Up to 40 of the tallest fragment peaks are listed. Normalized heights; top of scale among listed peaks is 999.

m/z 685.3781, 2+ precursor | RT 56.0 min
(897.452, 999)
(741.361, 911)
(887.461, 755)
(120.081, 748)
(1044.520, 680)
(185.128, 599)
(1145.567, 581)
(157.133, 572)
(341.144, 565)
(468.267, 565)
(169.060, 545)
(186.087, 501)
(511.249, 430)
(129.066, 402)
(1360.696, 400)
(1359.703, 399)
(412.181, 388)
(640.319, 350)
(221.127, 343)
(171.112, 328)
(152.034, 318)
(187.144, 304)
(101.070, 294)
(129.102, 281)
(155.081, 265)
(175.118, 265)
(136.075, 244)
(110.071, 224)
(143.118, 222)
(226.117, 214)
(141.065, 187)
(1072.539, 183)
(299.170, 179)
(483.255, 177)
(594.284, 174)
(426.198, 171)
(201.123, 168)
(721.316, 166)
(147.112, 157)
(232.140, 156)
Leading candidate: ALLGQPDNVMALK [high]
PTMs: none; Molecular formula: C60H104N16O18S; Theoretical neutral mass: 1368.7435 Da; Precursor mass error: -1.4 ppm; Matched intensity: 18%; Cleavages seen: 4 of 12; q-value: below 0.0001; Protein match: Restriction endonuclease type IV Mrr domain-containing protein (HMPREF9195_00396, A0AA87TFM8); Position in protein: 155-167; Neutral mass: 1368.742 Da; Order not shown by the fragments: A1-L2, G4-Q5, P6-L12
Matched peaks: 101.070 imm. Q | 129.102 y1-18 | 147.112 y1 | 157.133 a2 | 185.128 b2 | 887.461 y8 | 1072.539 y10
Probably co-isolated: GQPGADAVTLTFGVTGDVHGR, 3+, precursor 685.68. Ions: 175.118 y1 | 186.087 b2 | 232.140 y2 | 468.267 y4 | 640.319 y6 | 741.361 y7 | 897.452 y9 | 1044.520 y10 | 1145.567 y11 | 1359.703 y13

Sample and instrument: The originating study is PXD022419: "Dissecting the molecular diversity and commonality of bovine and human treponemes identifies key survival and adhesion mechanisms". Sample details: material: cell pellet. The protease here was trypsin. The peptides were measured on Q Exactive.